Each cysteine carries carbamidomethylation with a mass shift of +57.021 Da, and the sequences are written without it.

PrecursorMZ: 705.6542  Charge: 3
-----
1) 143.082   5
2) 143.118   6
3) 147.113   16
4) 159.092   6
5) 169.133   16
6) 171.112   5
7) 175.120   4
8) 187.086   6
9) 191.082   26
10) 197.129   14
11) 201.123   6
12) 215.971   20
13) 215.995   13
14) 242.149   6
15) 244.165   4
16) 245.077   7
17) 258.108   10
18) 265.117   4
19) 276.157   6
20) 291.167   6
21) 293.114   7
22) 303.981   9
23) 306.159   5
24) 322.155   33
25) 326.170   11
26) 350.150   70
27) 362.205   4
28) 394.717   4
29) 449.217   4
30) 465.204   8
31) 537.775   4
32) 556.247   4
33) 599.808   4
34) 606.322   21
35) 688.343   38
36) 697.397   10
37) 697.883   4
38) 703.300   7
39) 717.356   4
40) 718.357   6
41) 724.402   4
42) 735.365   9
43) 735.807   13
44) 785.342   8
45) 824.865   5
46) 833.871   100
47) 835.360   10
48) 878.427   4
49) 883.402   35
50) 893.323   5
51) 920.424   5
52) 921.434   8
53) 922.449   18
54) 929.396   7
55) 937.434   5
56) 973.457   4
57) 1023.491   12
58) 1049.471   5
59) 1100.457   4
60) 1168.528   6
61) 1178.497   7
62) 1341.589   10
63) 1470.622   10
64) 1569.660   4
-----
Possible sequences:
1. YWVPVEYEEEEKEEEK (confidence 0.99)
PTMs: none | Formula: C96H135N19O35 | Monoisotopic mass: 2113.9368 Da | Error: +1.9 ppm | Share of listed intensity explained: 54% | From protein: FLII actin remodeling protein (FLII, A0AAA9TV36) | Order taken from the database: Y1-W2, E10-E14
Fragment assignments:
-----
1) 143.082   5 [n/a]
2) 143.118   6 [n/a]
3) 147.113   16 [y1]
4) 159.092   6 [immonium W]
5) 169.133   16 [internal-VP-28]
6) 171.112   5 [n/a]
7) 175.120   4 [n/a]
8) 187.086   6 [n/a]
9) 191.082   26 [n/a]
10) 197.129   14 [internal-VP]
11) 201.123   6 [n/a]
12) 215.971   20 [n/a]
13) 215.995   13 [n/a]
14) 242.149   6 [n/a]
15) 244.165   4 [n/a]
16) 245.077   7 [n/a]
17) 258.108   10 [n/a]
18) 265.117   4 [internal-EY-28]
19) 276.157   6 [y2]
20) 291.167   6 [n/a]
21) 293.114   7 [internal-EY]
22) 303.981   9 [n/a]
23) 306.159   5 [n/a]
24) 322.155   33 [a2]
25) 326.170   11 [internal-PVE]
26) 350.150   70 [b2]
27) 362.205   4 [n/a]
28) 394.717   4 [n/a]
29) 449.217   4 [b3]
30) 465.204   8 [n/a]
31) 537.775   4 [n/a]
32) 556.247   4 [y13(3+)]
33) 599.808   4 [n/a]
34) 606.322   21 [n/a]
35) 688.343   38 [n/a]
36) 697.397   10 [n/a]
37) 697.883   4 [n/a]
38) 703.300   7 [n/a]
39) 717.356   4 [n/a]
40) 718.357   6 [n/a]
41) 724.402   4 [n/a]
42) 735.365   9 [n/a]
43) 735.807   13 [y11(2+)]
44) 785.342   8 [y12(2+)]
45) 824.865   5 [y13-18(2+)]
46) 833.871   100 [y13(2+)]
47) 835.360   10 [n/a]
48) 878.427   4 [n/a]
49) 883.402   35 [y14(2+)]
50) 893.323   5 [n/a]
51) 920.424   5 [y7]
52) 921.434   8 [n/a]
53) 922.449   18 [n/a]
54) 929.396   7 [n/a]
55) 937.434   5 [b7]
56) 973.457   4 [n/a]
57) 1023.491   12 [n/a]
58) 1049.471   5 [y8]
59) 1100.457   4 [n/a]
60) 1168.528   6 [n/a]
61) 1178.497   7 [y9]
62) 1341.589   10 [y10]
63) 1470.622   10 [y11]
64) 1569.660   4 [y12]
-----
Likely interfering peptide: AADETWEPFASGK (2+, m/z 704.82): 143.082 -> b2, 258.108 -> b3, 291.167 -> y3, 362.205 -> y4, 606.322 -> y6, 735.365 -> y7

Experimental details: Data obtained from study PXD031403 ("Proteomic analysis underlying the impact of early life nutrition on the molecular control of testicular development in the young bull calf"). Organism(s): Bos taurus. The sample: material: testes parenchyma. Digestion of the proteins employed trypsin. Peptides were fragmented with HCD and the spectra were recorded on Q Exactive.